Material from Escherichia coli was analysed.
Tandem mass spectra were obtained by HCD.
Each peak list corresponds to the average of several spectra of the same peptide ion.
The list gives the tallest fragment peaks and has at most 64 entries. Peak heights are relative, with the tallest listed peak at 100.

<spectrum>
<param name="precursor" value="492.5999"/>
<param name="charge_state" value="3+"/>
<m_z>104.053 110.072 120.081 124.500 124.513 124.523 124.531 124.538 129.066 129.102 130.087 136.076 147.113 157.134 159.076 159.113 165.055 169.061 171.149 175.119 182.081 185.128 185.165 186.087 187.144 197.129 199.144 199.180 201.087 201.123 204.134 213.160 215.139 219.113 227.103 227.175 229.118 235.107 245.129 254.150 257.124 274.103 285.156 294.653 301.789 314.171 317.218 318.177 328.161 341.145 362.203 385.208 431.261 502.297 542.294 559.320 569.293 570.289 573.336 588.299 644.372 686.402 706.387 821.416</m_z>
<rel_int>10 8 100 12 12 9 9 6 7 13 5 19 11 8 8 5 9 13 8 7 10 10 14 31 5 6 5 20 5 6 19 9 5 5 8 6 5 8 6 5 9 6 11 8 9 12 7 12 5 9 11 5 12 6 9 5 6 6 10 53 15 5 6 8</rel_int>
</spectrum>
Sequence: GQVVGTIDFQLNGK
Confidence: 99%
Alternatives: n/a
PTMs: none
Elemental formula: C65H106N18O21
Monoisotopic mass: 1474.7780 Da
Assigned peaks: [(147.11, "y1 +K"), (204.13, "y2 +G"), (318.18, "y3 +N"), (431.26, "y4 +L"), (559.32, "y5 +Q"), (706.39, "y6 +F"), (821.42, "y7 +D"), (186.09, "b2 +GQ"), (285.16, "b3 +V"), (542.29, "b6 +VGT"), (129.10, "y1-18"), (130.09, "y1-17"), (169.06, "b2-17"), (120.08, "immonium F")]